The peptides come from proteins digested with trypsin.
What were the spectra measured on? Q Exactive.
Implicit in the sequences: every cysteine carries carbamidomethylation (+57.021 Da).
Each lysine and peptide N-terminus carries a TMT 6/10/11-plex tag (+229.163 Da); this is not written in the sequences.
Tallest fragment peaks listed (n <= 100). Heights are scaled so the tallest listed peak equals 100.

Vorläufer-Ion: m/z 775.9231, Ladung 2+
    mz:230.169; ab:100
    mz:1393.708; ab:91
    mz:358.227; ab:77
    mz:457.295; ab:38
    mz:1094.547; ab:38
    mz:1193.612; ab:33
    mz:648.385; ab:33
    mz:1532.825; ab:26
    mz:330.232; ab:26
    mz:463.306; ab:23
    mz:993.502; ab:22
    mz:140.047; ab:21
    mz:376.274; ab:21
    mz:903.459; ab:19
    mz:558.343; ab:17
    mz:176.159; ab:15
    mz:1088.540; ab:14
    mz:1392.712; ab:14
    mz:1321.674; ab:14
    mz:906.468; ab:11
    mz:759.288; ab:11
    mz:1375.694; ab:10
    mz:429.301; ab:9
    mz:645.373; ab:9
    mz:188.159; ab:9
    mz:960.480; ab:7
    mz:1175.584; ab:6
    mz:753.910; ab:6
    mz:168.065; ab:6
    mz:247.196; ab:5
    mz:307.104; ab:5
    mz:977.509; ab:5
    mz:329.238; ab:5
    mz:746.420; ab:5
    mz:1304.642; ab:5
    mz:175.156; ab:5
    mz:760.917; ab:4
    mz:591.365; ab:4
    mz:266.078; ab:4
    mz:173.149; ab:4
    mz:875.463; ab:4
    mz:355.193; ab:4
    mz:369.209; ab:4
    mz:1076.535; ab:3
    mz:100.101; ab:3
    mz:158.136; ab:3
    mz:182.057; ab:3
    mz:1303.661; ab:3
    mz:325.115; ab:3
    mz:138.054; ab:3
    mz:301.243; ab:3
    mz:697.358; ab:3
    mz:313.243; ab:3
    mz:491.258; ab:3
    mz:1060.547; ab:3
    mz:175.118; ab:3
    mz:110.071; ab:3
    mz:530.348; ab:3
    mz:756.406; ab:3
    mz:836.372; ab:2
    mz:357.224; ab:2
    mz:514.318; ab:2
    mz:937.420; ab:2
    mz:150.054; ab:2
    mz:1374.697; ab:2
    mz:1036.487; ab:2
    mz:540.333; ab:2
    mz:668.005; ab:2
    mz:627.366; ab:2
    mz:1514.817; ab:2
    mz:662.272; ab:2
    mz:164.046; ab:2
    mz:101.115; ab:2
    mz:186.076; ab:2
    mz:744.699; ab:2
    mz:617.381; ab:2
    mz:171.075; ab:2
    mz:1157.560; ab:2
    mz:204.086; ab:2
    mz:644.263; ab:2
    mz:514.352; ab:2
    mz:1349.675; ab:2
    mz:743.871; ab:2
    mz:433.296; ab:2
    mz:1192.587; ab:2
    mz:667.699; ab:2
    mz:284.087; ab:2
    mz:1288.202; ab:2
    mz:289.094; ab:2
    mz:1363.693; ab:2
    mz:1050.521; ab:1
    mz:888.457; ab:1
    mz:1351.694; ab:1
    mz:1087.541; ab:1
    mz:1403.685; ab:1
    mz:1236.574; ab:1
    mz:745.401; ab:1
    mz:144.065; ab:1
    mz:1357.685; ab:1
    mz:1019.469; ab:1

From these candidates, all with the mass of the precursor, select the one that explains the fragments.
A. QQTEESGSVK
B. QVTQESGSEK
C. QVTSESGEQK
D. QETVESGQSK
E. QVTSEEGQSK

Pick E, QVTSEEGQSK.

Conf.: near certain
Peak identities:
- 230.169: tag ion
- 330.232: a1
- 358.227: b1
- 376.274: y1
- 429.301: a2
- 457.295: b2
- 463.306: y2
- 530.348: a3
- 540.333: b3-H2O
- 558.343: b3
- 591.365: y3
- 617.381: a4
- 627.366: b4-H2O
- 645.373: b4
- 648.385: y4
- 756.406: b5-H2O
- 875.463: a6
- 888.457: y6-H2O
- 903.459: b6
- 906.468: y6
- 960.480: b7
- 993.502: y7
- 1060.547: a8
- 1076.535: y8-H2O
- 1088.540: b8
- 1094.547: y8
- 1157.560: b9-H2O
- 1193.612: y9